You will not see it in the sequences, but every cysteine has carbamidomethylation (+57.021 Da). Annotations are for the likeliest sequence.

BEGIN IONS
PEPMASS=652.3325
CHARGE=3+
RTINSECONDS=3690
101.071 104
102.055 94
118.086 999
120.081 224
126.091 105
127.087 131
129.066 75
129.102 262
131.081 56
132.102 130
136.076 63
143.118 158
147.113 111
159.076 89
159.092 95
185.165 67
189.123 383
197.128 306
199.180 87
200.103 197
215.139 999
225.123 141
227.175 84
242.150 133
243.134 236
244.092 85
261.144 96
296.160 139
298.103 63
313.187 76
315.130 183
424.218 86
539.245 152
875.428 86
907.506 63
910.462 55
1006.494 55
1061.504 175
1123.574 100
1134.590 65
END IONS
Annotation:
118.086,y1+
189.123,y2+
907.506,y8+
1123.574,y10+
243.134,b2+
225.123,b2-H2O+
296.160,b3-H2O+
424.218,b4-H2O+
539.245,b5-H2O+
875.428,b15-NH3++
102.055,a1+
215.139,a2+
131.081,SA-CO internal
159.076,SA internal
200.103,AQ internal
244.092,QD internal
313.187,IAQ internal
315.130,AQD internal
101.071,immonium Q
120.081,immonium F
Interpretation: EIAQDFKTDLRFQSSAV
Assignment confidence: 0.90
Mods: none | Theoretical neutral mass: 1953.9796 Da | Order taken from the database: E1-I2, A3-K7, T8-D9, L10-S15

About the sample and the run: The specimen is from Homo sapiens. The sample: clinical group: histologically normal; time: adult; material: CD8+ T cells; extract: SDS-PAGE gel protein fractionation; method: gel fractionation, LTQ Orbitrap Velos; fraction: 01. For these spectra the fragmentation method was HCD.